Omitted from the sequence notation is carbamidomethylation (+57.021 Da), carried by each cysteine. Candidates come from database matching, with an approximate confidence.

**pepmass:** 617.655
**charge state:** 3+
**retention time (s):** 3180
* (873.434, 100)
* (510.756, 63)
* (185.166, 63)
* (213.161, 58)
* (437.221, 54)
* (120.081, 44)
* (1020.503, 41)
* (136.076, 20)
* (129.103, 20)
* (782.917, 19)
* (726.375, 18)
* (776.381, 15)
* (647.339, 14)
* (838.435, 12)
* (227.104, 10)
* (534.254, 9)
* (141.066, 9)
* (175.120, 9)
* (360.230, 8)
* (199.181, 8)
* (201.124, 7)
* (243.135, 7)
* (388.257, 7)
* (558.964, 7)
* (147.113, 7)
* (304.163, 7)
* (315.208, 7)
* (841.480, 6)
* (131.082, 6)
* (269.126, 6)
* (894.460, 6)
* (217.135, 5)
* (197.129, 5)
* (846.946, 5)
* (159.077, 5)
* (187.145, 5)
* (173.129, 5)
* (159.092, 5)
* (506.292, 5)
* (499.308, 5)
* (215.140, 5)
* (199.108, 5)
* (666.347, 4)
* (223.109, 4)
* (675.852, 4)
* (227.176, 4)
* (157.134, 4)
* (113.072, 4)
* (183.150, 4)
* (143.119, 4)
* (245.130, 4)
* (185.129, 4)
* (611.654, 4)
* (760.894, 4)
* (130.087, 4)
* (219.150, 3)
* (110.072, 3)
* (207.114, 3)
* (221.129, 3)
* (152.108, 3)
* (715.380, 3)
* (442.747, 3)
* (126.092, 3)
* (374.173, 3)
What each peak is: 136.076 is imm(Y), 129.103 is y(1)-H2O, 782.917 is y(14)++, 726.375 is y(13)++, 838.435 is y(15)-NH3++, 141.066 is b(2)-H2O, 201.124 is y(2)-NH3, 388.257 is y(4), 147.113 is y(1), 131.082 is a(2), 269.126 is b(3)-H2O, 894.460 is y(8), 846.946 is y(15)++, 159.077 is b(2), 666.347 is y(6), 675.852 is y(12)++, 611.654 is precursor-H2O+++, 130.087 is y(1)-NH3
Peptide call: GTQLTDNVKDLYDLGAK - 99%
Modifications: none; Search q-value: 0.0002
Likely co-fragmented peptide: LVFPELTEER (2+), giving 175.120 is y(1), 213.161 is b(2), 304.163 is y(2), 360.230 is b(3), 534.254 is y(4), 647.339 is y(5), 776.381 is y(6), 873.434 is y(7), 1020.503 is y(8)

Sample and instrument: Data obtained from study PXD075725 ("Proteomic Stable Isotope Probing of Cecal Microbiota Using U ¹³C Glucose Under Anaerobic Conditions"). The sample: organism: mouse cecal microbiota; treatment: 100% U-13C glucose labelling; medium: deoxygenated M9 medium with 0.3 g/L sodium thioglycolate; setting: anaerobic incubation. Proteolysis: trypsin. Fragmentation: HCD; instrument: Orbitrap Fusion Lumos.